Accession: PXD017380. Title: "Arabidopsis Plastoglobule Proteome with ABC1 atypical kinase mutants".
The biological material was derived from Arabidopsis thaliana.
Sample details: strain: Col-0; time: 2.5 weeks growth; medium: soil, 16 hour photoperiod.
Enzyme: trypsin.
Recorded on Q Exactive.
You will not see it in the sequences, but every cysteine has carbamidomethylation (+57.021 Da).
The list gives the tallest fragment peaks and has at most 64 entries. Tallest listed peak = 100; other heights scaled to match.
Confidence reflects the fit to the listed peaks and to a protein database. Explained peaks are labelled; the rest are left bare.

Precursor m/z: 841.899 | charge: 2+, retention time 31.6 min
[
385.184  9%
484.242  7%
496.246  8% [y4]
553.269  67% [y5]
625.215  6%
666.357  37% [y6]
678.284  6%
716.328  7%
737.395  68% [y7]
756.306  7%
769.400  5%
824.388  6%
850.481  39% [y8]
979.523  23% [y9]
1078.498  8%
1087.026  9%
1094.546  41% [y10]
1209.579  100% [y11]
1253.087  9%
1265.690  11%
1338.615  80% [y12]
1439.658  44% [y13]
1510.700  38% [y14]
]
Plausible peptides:
* ATATEDDELAIGTGYR (prob. 50%)
* ATATEDDELALGTGYR (prob. 50%)
The sequence fits with Ile and with Leu.
Precursor neutral mass: 1681.783 Da